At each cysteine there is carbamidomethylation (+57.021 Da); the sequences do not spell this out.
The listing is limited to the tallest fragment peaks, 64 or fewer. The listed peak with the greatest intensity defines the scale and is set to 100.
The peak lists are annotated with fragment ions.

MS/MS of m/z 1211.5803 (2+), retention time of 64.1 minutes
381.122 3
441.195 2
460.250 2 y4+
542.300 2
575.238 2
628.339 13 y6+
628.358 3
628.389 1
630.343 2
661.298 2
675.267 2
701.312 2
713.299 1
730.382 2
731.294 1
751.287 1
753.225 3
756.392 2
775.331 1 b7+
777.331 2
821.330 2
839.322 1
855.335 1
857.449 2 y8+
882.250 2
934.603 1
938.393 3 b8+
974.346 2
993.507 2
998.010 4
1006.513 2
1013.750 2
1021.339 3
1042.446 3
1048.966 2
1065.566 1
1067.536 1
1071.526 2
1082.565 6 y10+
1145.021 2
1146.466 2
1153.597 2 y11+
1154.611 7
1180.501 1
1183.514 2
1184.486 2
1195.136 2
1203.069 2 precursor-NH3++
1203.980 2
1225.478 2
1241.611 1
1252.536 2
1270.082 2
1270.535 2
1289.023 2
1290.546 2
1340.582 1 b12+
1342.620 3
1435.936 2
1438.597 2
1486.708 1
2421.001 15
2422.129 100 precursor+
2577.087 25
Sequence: GVVTEECYPFSAPQQTPAEVGR
Conf.: probable, 90%
Other possibilities: none
Intensity explained: 48%; Cleavages seen: 7 of 21; Stretches of unproven order: G1-C7, P9-S11, P13-Q14, Q15-T16, P17-A18, E19-R22

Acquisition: Digestion of the proteins employed trypsin. What were the spectra measured on? timsTOF Pro.